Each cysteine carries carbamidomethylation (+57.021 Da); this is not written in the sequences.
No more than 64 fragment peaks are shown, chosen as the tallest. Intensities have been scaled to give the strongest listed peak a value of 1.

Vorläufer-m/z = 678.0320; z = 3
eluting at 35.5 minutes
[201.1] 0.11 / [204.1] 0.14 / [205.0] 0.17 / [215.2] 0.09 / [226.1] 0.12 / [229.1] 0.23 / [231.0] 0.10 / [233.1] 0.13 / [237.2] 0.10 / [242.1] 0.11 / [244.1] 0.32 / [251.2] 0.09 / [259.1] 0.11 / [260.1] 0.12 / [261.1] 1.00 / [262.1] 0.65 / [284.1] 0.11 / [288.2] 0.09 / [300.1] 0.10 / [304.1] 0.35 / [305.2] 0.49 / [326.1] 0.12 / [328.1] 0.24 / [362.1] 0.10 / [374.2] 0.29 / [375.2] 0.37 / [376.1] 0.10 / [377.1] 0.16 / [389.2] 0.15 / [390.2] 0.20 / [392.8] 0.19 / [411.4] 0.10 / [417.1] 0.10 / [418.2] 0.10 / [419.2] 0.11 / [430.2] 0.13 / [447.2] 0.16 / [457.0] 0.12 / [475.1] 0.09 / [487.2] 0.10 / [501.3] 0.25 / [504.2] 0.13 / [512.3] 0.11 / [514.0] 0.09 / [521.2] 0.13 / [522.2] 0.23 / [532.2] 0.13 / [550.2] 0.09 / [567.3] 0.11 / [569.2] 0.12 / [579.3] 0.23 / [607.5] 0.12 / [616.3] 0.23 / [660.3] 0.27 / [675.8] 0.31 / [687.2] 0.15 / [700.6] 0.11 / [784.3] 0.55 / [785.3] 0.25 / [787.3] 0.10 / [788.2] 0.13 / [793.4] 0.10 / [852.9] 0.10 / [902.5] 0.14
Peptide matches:
1) LDVIQLHGDEKPADAAALR, 0.99
Calculated mass: 2031.0749 Da
Error: -0.4 ppm
Explained intensity: 36%
Bonds covered: 12 of 18
Source protein: N-(5'-phosphoribosyl)anthranilate isomerase (trpF, P20167)
Residues the ladder does not order: L1-D2, I4-L6, P12-A13, L18-R19
Peak annotations:
288.2	y2
430.2	y4
501.3	y5
251.2	y5++
616.3	y6
784.3	y8
392.8	y8++
457.0	y9++
305.2	y9+++
521.2	y10++
579.3	y11++
607.5	y12++
675.8	y13++
852.9	y16++
902.5	y17++
229.1	b2
328.1	b3
201.1	a2
300.1	a3
569.2	b5 or y16+++
785.3	y8 13C

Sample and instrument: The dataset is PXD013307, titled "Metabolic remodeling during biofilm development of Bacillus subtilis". The biological material was derived from Bacillus subtilis subsp. subtilis NCIB 3610 = ATCC 6051 = DSM 10. Sample conditions: strain: NCIB 3610; material: pellicle biofilm cells; time: 28 h. Protease for the digest: trypsin. Method used for fragmentation: HCD. Low-resolution MS/MS; allow 0.5 m/z on fragment masses.